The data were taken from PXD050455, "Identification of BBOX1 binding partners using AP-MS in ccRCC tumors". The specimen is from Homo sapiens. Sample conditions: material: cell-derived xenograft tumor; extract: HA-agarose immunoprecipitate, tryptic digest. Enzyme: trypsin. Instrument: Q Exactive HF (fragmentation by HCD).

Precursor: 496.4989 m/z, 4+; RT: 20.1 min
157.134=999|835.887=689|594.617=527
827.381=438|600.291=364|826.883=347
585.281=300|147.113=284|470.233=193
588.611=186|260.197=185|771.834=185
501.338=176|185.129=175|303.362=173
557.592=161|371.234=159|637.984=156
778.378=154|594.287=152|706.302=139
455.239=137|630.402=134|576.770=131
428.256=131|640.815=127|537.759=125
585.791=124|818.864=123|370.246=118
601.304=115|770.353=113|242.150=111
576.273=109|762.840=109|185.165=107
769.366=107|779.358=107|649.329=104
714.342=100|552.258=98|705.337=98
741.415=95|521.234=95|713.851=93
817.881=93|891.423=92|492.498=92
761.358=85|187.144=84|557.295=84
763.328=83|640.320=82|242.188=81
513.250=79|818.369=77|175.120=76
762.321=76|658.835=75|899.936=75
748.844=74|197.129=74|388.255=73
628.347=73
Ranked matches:
* ALKDEEKMELQEIQLK with a calcium ion in place of two protons (+37.947 Da) (unlocalised) 0.90
Protein: Tropomyosin alpha-3 chain (TPM3, P06753); Protein positions: 135-150; Species: Homo sapiens; Measured neutral mass: 1981.966 Da
Assignments:
| m/z | ion |
|---|---|
| 147.113 | y(1) |
| 157.134 | a(2) |
| 185.129 | b(2) |
| 242.150 | int LQ |
| 242.188 | y(2)-H2O |
| 260.197 | y(2) |
| 370.246 | y(3)-H2O |
| 371.234 | y(3)-NH3 |
| 388.255 | y(3) |
| 428.256 | b(4) |
| 455.239 | y(7)(2+) |
| 501.338 | y(4) |
| 537.759 | b(9)(2+) |
| 557.295 | b(5) |
| 557.592 | y(13)(3+) |
| 576.273 | y(9)-H2O(2+) |
| 576.770 | y(9)-NH3(2+) |
| 585.281 | y(9)(2+) |
| 585.791 | b(10)-NH3(2+) |
| 600.291 | y(14)(3+) |
| 637.984 | y(15)(3+) |
| 640.320 | y(10)-H2O(2+) |
| 640.815 | y(10)-NH3(2+) |
| 649.329 | y(10)(2+) |
| 705.337 | y(11)-NH3(2+) |
| 713.851 | y(11)(2+) |
| 769.366 | y(12)-H2O(2+) |
| 778.378 | y(12)(2+) |
| 779.358 | y(6)-NH3 |
| 826.883 | y(13)-H2O(2+) |
| 827.381 | y(13)-NH3(2+) |
| 835.887 | y(13)(2+) |
| 891.423 | y(14)-NH3(2+) |
| 899.936 | y(14)(2+) |